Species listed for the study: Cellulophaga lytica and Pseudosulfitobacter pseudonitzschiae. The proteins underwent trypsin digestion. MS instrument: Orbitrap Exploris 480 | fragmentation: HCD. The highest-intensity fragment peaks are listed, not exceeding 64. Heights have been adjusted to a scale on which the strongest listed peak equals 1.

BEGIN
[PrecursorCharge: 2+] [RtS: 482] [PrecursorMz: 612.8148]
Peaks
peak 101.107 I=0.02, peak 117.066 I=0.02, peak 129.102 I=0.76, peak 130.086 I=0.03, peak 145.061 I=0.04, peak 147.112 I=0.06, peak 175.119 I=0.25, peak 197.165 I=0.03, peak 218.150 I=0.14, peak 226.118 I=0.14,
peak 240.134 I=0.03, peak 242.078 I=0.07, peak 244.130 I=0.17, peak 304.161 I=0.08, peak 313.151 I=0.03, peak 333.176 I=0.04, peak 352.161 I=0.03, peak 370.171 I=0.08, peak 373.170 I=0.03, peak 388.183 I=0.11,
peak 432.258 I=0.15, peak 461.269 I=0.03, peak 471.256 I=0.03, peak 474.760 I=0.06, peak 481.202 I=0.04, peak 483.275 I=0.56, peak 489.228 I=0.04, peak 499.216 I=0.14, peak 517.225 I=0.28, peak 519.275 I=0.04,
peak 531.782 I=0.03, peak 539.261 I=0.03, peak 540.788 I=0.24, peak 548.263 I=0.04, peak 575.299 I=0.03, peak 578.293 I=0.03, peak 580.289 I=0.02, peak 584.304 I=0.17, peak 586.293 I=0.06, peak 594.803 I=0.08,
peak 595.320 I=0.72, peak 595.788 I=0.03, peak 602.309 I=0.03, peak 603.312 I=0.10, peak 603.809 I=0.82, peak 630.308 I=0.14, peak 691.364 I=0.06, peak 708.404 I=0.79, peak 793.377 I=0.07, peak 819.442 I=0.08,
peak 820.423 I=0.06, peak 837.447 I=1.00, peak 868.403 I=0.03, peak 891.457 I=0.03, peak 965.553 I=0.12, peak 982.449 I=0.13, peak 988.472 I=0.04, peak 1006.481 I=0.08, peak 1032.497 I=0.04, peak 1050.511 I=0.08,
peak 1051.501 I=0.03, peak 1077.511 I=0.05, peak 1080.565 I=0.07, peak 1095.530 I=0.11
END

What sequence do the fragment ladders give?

The precursor sits at m/z 612.8148 with charge 2+, so the neutral mass is 1223.615 Da.

y ions: C-terminus first, starting mass water plus a proton (19.018):
y1 175.119: +156.101 = R
y2 304.161: +129.042 = E
y3 432.258: +128.097 = K
y4 595.320: +163.062 = Y
y5 708.404: +113.084 = L/I
y6 837.447: +129.043 = E
y8 1080.565: +243.118 = tentatively D + K, or G + W, or R + S, order unknown
From the final y ion to the whole peptide (MH+): 144.06 = tentatively G + S, order unknown

From a start of one proton (1.007), the b ions read from the N-terminal end:
b2 145.061: +144.054 = tentatively G + S, order unknown
b4 388.183: +243.122 = tentatively D + K, or R + S, order unknown
b5 517.225: +129.042 = E
b6 630.308: +113.083 = L/I
b7 793.377: +163.069 = Y
b9 1050.511: +257.134 = tentatively A + W, or E + K, or R + T, order unknown
Remainder from the last b ion to MH+ minus water: 156.10 = R

These singly charged ions give only part of the sequence: [144.054][243.122]ELYKER. L = Leu or Ile.

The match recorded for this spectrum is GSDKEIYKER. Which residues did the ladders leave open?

The gap of 144.054 is GS, calculated 144.053.
The gap of 243.122 is DK, calculated 243.122.
Calculated mass 1223.615 Da; observed 1223.615 Da.

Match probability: 0.99
Fragment ions: y6 = 837.447, p-H2O^2 = 603.809, y5 = 708.404, y4 = 595.320, y7^2 = 483.275, b5 = 517.225, y1 = 175.119, y8^2 = 540.788, y9^2 = 584.304, int. DK = 244.130, y3 = 432.258, b5-H2O = 499.216, b6 = 630.308, b4 = 388.183, b4-H2O = 370.171, y6-H2O = 819.442, y2 = 304.161, b9 = 1050.511, y8 = 1080.565, b7 = 793.377, b3-H2O = 242.078, y7-NH3^2 = 474.760, y6-NH3 = 820.423, b9-H2O = 1032.497, a5 = 489.228, b2 = 145.061, y8-H2O^2 = 531.782, y9-H2O^2 = 575.299, int. DKE = 373.170, y4-NH3 = 578.293, a2 = 117.066, immonium K = 101.107